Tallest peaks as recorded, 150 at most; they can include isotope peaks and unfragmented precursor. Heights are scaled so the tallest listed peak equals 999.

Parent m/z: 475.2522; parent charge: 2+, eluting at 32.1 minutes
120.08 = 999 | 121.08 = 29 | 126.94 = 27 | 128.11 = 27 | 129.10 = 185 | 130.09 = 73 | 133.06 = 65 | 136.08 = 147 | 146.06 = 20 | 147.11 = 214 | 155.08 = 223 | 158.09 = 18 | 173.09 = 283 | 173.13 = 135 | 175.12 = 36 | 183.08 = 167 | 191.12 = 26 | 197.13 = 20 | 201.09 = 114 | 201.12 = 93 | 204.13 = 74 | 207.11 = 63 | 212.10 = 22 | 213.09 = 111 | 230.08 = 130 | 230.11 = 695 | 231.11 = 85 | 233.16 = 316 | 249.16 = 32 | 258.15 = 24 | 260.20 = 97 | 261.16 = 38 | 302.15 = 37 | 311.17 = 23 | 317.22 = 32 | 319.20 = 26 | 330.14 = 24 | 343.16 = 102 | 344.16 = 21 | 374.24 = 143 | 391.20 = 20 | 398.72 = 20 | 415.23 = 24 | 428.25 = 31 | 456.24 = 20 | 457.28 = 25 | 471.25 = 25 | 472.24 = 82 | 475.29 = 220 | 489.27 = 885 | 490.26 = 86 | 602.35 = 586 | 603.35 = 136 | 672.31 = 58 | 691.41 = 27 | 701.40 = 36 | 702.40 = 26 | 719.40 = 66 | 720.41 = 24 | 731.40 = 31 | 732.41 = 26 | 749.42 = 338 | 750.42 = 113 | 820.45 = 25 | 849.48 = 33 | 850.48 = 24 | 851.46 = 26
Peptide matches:
#1 EAFIDNLK [99%]
Modified residues: none
Elemental formula: C43H68N10O14
Calculated monoisotopic mass: 948.4916 Da
Mass error: -1.9 ppm
Observed mass: 948.490 Da
Order not fixed by the main ion series: none
What each peak is: 147.11 is y1 | 260.20 is y2 | 374.24 is y3 | 489.27 is y4 | 602.35 is y5 | 749.42 is y6 | 820.45 is y7 | 201.09 is b2 | 129.10 is y1-H2O | 130.09 is y1-NH3 | 471.25 is y4-H2O | 472.24 is y4-NH3 | 731.40 is y6-H2O | 183.08 is b2-H2O | 330.14 is b3-H2O | 173.09 is a2 | 230.08 is int(DN) | 233.16 is int(FI-CO) | 261.16 is int(FI) | 343.16 is int(IDN) | 120.08 is immonium F | 121.08 is immonium F isotope | 344.16 is int(IDN) isotope | 603.35 is y5 isotope | 732.41 is y6-H2O isotope | 750.42 is y6 isotope

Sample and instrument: The digest was prepared with trypsin. MS2 fragmentation method: HCD.